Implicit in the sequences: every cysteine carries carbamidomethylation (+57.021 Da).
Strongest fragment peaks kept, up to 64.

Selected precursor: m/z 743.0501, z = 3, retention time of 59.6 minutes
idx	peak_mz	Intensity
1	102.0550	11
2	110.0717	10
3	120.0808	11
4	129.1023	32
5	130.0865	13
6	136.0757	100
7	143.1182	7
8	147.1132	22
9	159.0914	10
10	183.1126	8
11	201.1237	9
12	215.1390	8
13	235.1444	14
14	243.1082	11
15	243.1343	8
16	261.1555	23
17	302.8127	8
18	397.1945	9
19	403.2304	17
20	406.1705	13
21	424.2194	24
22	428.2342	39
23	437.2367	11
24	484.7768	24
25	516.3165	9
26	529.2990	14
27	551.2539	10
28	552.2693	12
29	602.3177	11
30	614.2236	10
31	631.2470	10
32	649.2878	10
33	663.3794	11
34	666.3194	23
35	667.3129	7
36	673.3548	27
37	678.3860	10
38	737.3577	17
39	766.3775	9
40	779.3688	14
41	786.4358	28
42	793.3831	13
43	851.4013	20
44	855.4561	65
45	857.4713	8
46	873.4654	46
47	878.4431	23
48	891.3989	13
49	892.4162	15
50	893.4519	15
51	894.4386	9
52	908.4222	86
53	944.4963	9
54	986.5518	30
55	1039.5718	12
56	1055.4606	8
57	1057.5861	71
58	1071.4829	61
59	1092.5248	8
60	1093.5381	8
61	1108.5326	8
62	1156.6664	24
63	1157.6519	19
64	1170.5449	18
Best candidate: KGDTLSAISLAVYGNANQYNK
Confidence: near certain, 99%
Mods: none
Monoisotopic mass: 2226.1281 Da
Mass error: +0.2 ppm
Bond coverage: 14 of 20
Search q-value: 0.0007
Neutral mass: 2226.128 Da
Labelled peaks: 147.1132: y1, 261.1555: y2, 424.2194: y3, 666.3194: y5, 737.3577: y6, 851.4013: y7, 908.4222: y8, 1071.4829: y9, 1170.5449: y10, 602.3177: b6, 673.3548: b7, 786.4358: b8, 873.4654: b9, 437.2367: b9^2+, 986.5518: b10, 1057.5861: b11, 529.2990: b11^2+, 1156.6664: b12, 129.1023: y1-H2O, 130.0865: y1-NH3, 649.2878: y5-NH3, 891.3989: y8-NH3, 855.4561: b9-H2O, 428.2342: b9-H2O^2+, 484.7768: b10-H2O^2+, 1039.5718: b11-H2O, 893.4519: b18-H2O^2+, 183.1126: internal LS-H2O, 201.1237: internal LS, 215.1390: internal TL, 243.1082: internal NQ, 406.1705: internal NQY, 136.0757: Y immonium

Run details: Proteins were proteolysed with trypsin.